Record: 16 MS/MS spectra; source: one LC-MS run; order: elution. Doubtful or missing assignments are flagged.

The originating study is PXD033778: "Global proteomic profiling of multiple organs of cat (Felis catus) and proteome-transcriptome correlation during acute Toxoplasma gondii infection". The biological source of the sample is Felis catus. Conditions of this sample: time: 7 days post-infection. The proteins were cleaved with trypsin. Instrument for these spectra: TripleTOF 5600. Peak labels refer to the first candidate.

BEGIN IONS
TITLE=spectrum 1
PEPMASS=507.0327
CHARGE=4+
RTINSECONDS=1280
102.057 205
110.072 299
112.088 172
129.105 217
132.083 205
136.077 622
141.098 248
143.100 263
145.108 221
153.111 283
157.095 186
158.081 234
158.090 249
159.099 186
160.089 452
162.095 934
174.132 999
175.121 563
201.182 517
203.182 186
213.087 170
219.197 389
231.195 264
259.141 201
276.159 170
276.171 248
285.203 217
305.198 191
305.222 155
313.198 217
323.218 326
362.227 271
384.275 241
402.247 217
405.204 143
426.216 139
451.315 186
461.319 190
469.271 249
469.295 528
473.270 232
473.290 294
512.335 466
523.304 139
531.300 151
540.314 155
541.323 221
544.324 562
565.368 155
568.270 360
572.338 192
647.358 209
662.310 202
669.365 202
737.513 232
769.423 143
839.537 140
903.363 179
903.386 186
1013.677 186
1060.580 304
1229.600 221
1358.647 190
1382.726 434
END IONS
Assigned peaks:
112.088	immonium R-17
158.090	y1-17
175.121	y1
402.247	y3
473.290	y4
541.323	b5(2+)
544.324	y5
737.513	b1
1382.726	b8
Possible sequences:
#1 (+304.21)-K(+304.21)ASDAEGDVAALNR (prob. 0.99)
Matched intensity: 17%
Backbone bonds with an ion: 7 of 13

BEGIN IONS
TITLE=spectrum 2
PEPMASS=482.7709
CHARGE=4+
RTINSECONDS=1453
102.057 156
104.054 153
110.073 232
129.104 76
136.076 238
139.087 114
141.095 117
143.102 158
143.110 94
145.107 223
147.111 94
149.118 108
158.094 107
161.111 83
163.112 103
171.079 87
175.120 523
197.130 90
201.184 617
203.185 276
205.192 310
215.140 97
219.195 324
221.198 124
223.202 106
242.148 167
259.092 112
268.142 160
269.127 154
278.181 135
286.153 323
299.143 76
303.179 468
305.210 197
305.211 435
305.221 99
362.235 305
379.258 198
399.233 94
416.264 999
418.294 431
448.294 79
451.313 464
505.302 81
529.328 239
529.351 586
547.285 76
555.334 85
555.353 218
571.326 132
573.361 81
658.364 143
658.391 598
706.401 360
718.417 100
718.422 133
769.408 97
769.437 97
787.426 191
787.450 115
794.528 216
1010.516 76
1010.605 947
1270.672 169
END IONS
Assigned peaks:
104.054	immonium M
158.094	y1-17
175.120	y1
242.148	int IQ
259.092	int EE
286.153	y2-17
303.179	y2
305.211	whole tag
362.235	b1
399.233	y3-17
416.264	y3
448.294	b3(2+)
529.351	y4
571.326	b5(2+)
658.391	y5
769.408	y6-18
787.426	y6
794.528	b2
1010.605	b4
1270.672	b6
Possible sequences:
#1 (+304.21)-GK(+304.21)TDMEEIIQR (prob. 0.99)
Matched intensity: 47%
Backbone bonds with an ion: 10 of 10

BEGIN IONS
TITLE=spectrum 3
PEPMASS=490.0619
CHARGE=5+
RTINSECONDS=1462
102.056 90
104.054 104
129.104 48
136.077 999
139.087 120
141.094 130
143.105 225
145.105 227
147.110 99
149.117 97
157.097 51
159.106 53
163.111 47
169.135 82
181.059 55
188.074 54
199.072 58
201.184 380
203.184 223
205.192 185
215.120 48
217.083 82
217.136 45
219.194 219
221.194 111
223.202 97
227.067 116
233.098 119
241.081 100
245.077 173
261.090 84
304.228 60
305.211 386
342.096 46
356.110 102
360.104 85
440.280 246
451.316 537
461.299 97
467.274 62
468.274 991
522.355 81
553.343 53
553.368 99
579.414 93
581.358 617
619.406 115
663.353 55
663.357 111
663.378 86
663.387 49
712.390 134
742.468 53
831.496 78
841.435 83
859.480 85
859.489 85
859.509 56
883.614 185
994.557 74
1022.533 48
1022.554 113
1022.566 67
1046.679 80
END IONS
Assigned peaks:
102.056	immonium E
104.054	immonium M
136.077	immonium Y
217.083	int ED-28
227.067	int ED-18
245.077	int ED
261.090	int ME
305.211	whole tag
360.104	int DED
440.280	a1
451.316	y1
468.274	b1
553.368	a2
581.358	b2
841.435	b4
883.614	y2
1046.679	y3
Possible sequences:
#1 (+304.21)-YLMEEDEDAYK(+304.21)K(+304.21) (prob. 0.99)
Matched intensity: 51%
Backbone bonds with an ion: 6 of 11

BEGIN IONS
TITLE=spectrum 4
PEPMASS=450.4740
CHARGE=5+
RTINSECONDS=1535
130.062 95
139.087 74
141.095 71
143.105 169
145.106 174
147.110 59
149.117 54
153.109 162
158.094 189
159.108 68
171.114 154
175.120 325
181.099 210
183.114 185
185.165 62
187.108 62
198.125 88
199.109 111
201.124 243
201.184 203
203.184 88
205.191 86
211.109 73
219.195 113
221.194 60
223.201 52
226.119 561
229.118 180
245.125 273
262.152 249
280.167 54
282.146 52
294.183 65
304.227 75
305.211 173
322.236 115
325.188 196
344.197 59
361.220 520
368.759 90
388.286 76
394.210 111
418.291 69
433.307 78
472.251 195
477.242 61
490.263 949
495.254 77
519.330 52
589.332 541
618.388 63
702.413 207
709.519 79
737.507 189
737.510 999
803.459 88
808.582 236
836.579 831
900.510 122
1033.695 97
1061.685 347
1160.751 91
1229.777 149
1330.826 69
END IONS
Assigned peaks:
158.094	y1-17
171.114	int TP-28
175.120	y1
181.099	int TP-18
187.108	int VS
198.125	int PQ-28
199.109	int TP
201.124	int VE-28
211.109	int VE-18
226.119	int PQ
229.118	int VE
245.125	y2-17
262.152	y2
305.211	whole tag
325.188	int VPQ
344.197	y3-17
361.220	y3
472.251	y4-18
490.263	y4
589.332	y5
702.413	y6
709.519	a1
737.510	b1
803.459	y7
808.582	a2
836.579	b2
900.510	y8
1033.695	a4
1061.685	b4
1160.751	b5
1229.777	b6-18
1330.826	b7-18
Possible sequences:
#1 (+304.21)-K(+304.21)VPQVSTPTLVEVSR (prob. 0.99)
Matched intensity: 74%
Backbone bonds with an ion: 12 of 14

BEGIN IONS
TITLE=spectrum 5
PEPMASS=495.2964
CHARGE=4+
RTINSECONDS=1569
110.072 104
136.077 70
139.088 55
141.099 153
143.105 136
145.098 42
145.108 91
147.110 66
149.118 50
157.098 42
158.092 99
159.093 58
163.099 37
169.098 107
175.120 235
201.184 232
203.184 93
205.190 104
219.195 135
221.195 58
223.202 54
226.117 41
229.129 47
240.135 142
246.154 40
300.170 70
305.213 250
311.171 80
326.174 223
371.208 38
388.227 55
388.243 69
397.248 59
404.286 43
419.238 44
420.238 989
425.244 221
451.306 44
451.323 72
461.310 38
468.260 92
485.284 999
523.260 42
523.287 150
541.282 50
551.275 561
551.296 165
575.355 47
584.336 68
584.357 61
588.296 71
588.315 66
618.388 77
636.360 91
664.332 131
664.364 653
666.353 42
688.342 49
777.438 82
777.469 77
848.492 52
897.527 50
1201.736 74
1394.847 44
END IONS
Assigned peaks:
158.092	y1-17
169.098	int PA
175.120	y1
229.129	y2-17
240.135	int PAA
246.154	y2
300.170	y3-17
305.213	whole tag
311.171	int PAAA
371.208	y4-17
388.227	y4
420.238	b1
468.260	y5-17
485.284	y5
523.287	a2
551.275	b2
584.357	y6
618.388	int ANK(+304.21)
636.360	a3
664.364	b3
777.438	b4
848.492	b5
1201.736	y9
1394.847	b7
Possible sequences:
#1 (+304.21)-DMLLANK(+304.21)VPAAAR (prob. 0.99)
Matched intensity: 61%
Backbone bonds with an ion: 10 of 12

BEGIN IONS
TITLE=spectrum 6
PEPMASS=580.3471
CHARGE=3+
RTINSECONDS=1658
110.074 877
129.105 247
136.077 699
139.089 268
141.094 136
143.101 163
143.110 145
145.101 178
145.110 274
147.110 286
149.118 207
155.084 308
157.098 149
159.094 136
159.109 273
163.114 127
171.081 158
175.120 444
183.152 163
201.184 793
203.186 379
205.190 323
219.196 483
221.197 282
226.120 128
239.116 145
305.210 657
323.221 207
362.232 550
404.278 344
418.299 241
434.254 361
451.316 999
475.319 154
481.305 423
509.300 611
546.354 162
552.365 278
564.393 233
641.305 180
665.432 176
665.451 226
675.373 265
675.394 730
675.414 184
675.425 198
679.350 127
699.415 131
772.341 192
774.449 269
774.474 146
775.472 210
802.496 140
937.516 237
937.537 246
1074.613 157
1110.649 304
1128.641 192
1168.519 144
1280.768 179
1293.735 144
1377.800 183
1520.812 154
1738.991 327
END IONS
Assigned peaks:
110.074	immonium H
136.077	immonium Y
305.210	whole tag
418.299	b1
451.316	y1
475.319	b2
546.354	b3
564.393	y2
665.451	y3
675.394	b4
774.474	b5
802.496	y4
937.537	b6
Possible sequences:
#1 (+304.21)-LGAEVYHTLK(+304.21) (prob. 0.99)
Matched intensity: 30%
Backbone bonds with an ion: 9 of 9

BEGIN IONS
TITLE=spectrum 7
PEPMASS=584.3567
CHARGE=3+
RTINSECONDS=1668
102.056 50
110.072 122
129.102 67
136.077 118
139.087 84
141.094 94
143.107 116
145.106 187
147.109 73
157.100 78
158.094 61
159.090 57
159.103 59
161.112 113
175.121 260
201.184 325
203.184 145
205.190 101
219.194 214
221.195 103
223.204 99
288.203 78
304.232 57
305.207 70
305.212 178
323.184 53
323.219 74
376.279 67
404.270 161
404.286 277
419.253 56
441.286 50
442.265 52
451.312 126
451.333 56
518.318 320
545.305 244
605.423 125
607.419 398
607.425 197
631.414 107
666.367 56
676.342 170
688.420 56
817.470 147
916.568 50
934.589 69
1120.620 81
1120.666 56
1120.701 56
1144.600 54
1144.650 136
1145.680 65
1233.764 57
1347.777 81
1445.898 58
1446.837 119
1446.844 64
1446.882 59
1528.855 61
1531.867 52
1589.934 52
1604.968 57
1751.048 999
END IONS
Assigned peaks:
102.056	immonium E
158.094	y1-17
175.121	y1
305.212	whole tag
376.279	a1
404.286	b1
518.318	b2
607.419	y2
631.414	b3
688.420	b4
817.470	b5
934.589	y5
1120.666	y7
1144.650	b8
1233.764	y8
1347.777	y9
Possible sequences:
#1 (+304.21)-VNIGEVLDK(+304.21)R (prob. 0.99)
Matched intensity: 29%
Backbone bonds with an ion: 7 of 9

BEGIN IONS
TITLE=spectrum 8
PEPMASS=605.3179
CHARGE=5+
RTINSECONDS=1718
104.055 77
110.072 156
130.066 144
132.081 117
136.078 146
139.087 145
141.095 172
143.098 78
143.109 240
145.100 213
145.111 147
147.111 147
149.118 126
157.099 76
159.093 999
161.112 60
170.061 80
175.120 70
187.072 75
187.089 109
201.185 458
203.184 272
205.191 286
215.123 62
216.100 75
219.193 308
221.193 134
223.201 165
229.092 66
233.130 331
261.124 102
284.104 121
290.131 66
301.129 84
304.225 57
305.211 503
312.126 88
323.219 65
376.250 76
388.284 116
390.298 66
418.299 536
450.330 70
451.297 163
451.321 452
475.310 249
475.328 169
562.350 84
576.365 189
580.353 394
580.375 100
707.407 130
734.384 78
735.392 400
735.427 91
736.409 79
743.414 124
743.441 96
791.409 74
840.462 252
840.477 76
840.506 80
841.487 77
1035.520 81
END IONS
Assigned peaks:
104.055	immonium M
136.078	immonium Y
159.093	immonium W
305.211	whole tag
390.298	a1
418.299	b1
451.321	y1
475.310	b2
562.350	y2-18
576.365	a3
580.353	y2
735.392	b4
743.414	y3
791.409	int DDK(+304.21)Q
840.477	y4
841.487	y4 M+1
1035.520	b6
Possible sequences:
#1 (+304.21)-LGEMWNNTAADDK(+304.21)QPYEK(+304.21) (prob. 0.90)
Matched intensity: 41%
Backbone bonds with an ion: 8 of 17

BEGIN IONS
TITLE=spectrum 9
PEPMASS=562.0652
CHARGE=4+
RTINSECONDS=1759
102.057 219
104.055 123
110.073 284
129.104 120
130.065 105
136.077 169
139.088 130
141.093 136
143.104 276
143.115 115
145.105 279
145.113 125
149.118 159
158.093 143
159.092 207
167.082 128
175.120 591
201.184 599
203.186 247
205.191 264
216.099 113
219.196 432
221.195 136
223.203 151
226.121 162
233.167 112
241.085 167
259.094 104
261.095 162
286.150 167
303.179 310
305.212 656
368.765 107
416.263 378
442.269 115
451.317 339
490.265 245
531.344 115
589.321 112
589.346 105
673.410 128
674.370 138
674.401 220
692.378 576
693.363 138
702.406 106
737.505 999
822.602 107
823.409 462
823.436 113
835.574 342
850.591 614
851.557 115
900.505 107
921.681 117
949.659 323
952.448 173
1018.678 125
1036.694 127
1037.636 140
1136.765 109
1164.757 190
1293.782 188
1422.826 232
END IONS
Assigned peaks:
104.055	immonium M
158.093	y1-17
175.120	y1
216.099	int SQ
286.150	y2-17
303.179	y2
305.212	whole tag
416.263	y3
674.370	y5-18
692.378	y5
737.505	b1
822.602	a2
823.409	y6
850.591	b2
921.681	a3
949.659	b3
952.448	y7
1018.678	b4-18
1036.694	b4
1164.757	b5
1293.782	b6
1422.826	b7
Possible sequences:
#1 (+304.21)-K(+304.21)LVSQEEMEFIQR (prob. 0.99)
Matched intensity: 47%
Backbone bonds with an ion: 11 of 12

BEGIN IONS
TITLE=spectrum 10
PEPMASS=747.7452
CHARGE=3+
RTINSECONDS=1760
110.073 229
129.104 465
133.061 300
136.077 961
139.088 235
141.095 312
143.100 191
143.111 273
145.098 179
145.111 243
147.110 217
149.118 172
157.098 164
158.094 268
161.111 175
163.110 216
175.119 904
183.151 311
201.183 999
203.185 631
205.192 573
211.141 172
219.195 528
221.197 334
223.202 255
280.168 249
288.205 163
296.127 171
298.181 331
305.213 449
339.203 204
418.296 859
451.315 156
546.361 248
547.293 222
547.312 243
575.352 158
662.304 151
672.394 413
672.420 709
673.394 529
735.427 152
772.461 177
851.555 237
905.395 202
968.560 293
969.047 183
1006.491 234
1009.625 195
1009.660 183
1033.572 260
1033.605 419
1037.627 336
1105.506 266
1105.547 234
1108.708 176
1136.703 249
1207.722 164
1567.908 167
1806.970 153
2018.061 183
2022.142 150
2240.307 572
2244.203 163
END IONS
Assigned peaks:
158.094	y1-17
175.119	y1
288.205	y2
305.213	whole tag
547.293	y4
851.555	b2
1009.625	a3
1037.627	b3
1105.547	y10
1108.708	a4
1136.703	b4
Possible sequences:
#1 (+304.21)-K(+304.21)NWVVTGADDMQIR (prob. 0.90)
Matched intensity: 17%
Backbone bonds with an ion: 6 of 13

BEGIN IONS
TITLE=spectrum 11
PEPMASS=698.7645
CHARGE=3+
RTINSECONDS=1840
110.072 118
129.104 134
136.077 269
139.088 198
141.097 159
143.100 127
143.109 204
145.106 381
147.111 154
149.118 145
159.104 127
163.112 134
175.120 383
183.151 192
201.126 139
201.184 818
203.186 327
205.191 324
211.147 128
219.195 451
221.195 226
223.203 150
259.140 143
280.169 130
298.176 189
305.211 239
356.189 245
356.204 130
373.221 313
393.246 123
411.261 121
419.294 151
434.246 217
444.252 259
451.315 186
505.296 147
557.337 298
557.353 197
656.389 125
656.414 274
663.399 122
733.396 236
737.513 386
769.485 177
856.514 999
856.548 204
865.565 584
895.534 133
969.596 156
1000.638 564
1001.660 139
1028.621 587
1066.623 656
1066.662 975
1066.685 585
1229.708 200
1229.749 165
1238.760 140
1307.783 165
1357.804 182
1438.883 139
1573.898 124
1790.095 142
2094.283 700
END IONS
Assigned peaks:
136.077	immonium Y
175.120	y1
259.140	y2-17
298.176	int PIS
305.211	whole tag
356.189	y3-17
373.221	y3
444.252	y4
557.337	y5
656.414	y6
663.399	b6(2+)
737.513	b1
769.485	y7
856.514	y8
865.565	b2
969.596	y9
1000.638	a3
1028.621	b3
1066.662	y10
1229.708	y11
1238.760	b5
1307.783	b6-18
1357.804	y12
1438.883	b7
2094.283	precursor
Possible sequences:
#1 (+304.21)-K(+304.21)QYPISLVLAPTR (prob. 0.99)
Matched intensity: 50%
Backbone bonds with an ion: 11 of 12

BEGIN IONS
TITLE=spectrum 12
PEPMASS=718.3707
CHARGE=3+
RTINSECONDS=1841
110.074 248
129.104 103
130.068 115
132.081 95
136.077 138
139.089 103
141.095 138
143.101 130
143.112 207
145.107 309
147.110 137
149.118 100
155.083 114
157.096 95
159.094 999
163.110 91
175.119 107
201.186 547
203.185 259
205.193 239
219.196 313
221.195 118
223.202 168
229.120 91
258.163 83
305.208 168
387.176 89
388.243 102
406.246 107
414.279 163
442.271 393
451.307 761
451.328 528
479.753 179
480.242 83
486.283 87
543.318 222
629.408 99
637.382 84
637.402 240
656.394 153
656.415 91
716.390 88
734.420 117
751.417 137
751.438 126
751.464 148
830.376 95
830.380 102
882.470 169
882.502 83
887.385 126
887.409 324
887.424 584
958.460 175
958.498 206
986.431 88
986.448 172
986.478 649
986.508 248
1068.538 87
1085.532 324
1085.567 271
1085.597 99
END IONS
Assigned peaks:
110.074	immonium H
159.094	immonium W
414.279	a1
442.271	b1
637.402	y2
734.420	y3-17
751.438	y3
830.380	b5
882.470	y4
887.409	b6
986.478	b7
1085.567	b8
Possible sequences:
#1 (+304.21)-HGTDDGVVWMNWK(+304.21) (prob. 0.99)
Matched intensity: 29%
Backbone bonds with an ion: 8 of 12

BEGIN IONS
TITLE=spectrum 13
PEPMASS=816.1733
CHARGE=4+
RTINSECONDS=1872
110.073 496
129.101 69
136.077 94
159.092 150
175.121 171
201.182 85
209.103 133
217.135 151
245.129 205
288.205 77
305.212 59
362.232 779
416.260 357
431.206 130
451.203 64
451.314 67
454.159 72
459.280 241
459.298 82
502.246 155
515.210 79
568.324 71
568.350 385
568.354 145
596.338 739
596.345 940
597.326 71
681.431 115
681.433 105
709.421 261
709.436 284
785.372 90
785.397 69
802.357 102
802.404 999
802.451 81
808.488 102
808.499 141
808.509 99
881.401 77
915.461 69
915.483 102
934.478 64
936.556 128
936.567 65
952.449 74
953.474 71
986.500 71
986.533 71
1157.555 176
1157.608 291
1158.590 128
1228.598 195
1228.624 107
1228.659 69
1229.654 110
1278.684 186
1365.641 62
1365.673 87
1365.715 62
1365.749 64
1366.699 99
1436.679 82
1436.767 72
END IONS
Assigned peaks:
110.073	immonium H
159.092	immonium W
175.121	y1
209.103	int AH
217.135	int PF-28
245.129	int PF
288.205	y2
305.212	whole tag
362.232	b1
416.260	y3
431.206	int PFW
459.280	b2
502.246	int PFWA
515.210	int PSSDQ
568.350	a3
596.345	b3
681.433	a4
709.436	b4
785.372	y7-17
802.404	y7
808.499	b5
915.483	y8
936.556	b6
986.533	y9
1157.608	y11
1228.624	y12
1278.684	b10-18
1365.673	y13
Possible sequences:
#1 (+304.21)-GPHLVQSDGTVPFWAHAGNAIPSSDQIR (prob. 0.99)
Matched intensity: 64%
Backbone bonds with an ion: 15 of 27

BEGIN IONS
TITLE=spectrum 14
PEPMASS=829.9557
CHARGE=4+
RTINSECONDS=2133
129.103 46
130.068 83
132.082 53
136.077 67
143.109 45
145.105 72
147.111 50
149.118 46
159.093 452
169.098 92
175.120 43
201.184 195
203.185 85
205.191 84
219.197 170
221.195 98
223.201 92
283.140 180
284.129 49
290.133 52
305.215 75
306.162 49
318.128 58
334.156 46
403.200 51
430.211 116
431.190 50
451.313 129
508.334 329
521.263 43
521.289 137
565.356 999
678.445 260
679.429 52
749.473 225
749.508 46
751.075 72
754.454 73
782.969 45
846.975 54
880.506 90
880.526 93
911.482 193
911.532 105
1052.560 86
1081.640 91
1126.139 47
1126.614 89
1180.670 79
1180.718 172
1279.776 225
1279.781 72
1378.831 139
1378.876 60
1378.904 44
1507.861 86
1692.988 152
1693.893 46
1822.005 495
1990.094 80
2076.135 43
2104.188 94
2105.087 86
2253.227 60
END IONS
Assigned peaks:
159.093	immonium W
169.098	int PA
283.140	int PAN
290.133	int WM-28
318.128	int WM
334.156	int FW
451.313	y1
508.334	y2
521.289	b2
565.356	y3
678.445	y4
749.473	y5
754.454	b8(2+)
782.969	b9(2+)
846.975	b10(2+)
880.526	y6
1052.560	b14(2+)
1081.640	b4
1180.718	b5
1279.781	b6
1378.831	b7
1507.861	b8
1692.988	b10
1822.005	b11
1990.094	b13
2076.135	a14
2104.188	b14
Possible sequences:
#1 (+304.21)-TDK(+304.21)QVVVEGQEPANFWMALGGK(+304.21) (prob. 0.99)
Matched intensity: 62%
Backbone bonds with an ion: 17 of 21

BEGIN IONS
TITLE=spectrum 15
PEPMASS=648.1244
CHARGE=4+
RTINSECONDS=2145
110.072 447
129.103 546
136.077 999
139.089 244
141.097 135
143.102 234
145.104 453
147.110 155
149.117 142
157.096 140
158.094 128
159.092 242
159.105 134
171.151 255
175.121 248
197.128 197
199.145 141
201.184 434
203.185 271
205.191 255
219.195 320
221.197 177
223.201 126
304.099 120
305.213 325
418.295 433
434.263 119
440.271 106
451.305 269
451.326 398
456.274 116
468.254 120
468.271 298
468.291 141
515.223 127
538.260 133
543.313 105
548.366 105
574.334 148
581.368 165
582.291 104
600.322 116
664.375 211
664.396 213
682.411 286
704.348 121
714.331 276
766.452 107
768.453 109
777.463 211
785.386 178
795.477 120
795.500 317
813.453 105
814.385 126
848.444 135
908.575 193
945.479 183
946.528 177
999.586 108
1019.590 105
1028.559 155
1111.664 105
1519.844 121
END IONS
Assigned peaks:
136.077	immonium Y
305.213	whole tag
451.326	y1
468.271	b1
581.368	b2
664.396	b3-18
682.411	b3
795.500	b4
908.575	b5
Possible sequences:
#1 (+304.21)-YITLIYTNYEAGK(+304.21)K(+304.21) (prob. 0.70)

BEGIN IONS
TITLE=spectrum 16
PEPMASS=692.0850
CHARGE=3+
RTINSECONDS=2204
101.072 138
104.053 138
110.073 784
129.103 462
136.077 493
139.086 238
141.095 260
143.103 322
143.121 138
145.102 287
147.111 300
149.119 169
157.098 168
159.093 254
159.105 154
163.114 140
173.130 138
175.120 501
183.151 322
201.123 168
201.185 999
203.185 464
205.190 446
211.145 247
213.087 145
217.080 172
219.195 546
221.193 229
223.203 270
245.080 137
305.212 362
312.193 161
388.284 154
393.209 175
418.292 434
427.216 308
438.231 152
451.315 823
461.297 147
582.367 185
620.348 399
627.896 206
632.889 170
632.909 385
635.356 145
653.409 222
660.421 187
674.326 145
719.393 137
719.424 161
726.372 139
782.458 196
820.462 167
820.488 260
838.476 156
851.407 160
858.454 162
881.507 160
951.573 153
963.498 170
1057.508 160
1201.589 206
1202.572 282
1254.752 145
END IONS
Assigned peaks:
305.212	whole tag
418.292	b1
451.315	y1
627.896	b8(2+)
660.421	b3
820.462	y12-17(2+)
820.488	y5
1254.752	b8
Possible sequences:
#1 (+304.21)-ILELLRPDPNTGK(+304.21) (prob. 0.85)
Matched intensity: 15%
Backbone bonds with an ion: 4 of 12